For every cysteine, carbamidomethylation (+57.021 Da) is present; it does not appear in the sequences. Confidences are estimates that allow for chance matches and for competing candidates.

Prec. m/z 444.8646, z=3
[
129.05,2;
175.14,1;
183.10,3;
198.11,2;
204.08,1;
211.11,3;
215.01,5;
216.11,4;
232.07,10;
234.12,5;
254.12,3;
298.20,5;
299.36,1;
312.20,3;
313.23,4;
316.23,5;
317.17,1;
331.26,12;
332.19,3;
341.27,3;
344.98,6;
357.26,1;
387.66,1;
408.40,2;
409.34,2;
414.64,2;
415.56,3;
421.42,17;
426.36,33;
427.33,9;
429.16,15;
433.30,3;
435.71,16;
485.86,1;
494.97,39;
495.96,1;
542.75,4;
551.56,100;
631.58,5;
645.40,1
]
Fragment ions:
mz,ion
312.20,y2+ +HR
494.97,y8++
551.56,y9++ +I
421.42,y10+++ +C
232.07,b2+ +AC
Putative peptide: ACIGKDCSEHR (confidence 0.99)
Modifications: only the fixed ones
Chemical formula: C51H85N19O19S2
Theoretical neutral mass: 1331.5711 Da
Precursor mass error: +0.7 ppm
Intensity explained: 50%
Cleavages seen: 4 of 10
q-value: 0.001
Protein match: Probable helicase senataxin (Setx, A2AKX3)
Protein positions: 1027-1037
Species: Mus musculus
Observed mass: 1331.572 Da

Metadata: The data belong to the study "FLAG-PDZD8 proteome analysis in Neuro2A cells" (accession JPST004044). The sample comes from Mus musculus. The study identifies proteins that associate with PDZD8 in mouse neuroblastoma Neuro2A cells. FLAG-PDZD8 complexes were immunopurified from cells stably expressing FLAG-PDZD8 or a control vector, and peptides found in the control were subtracted to define PDZD8 interactors. Recorded for this sample: strain: Neuro2A; material: cells; extract: FLAG immunoprecipitate. The protease used was trypsin. The instrument was LTQ Orbitrap. Fragment masses are of low resolution, good to about 0.5 m/z.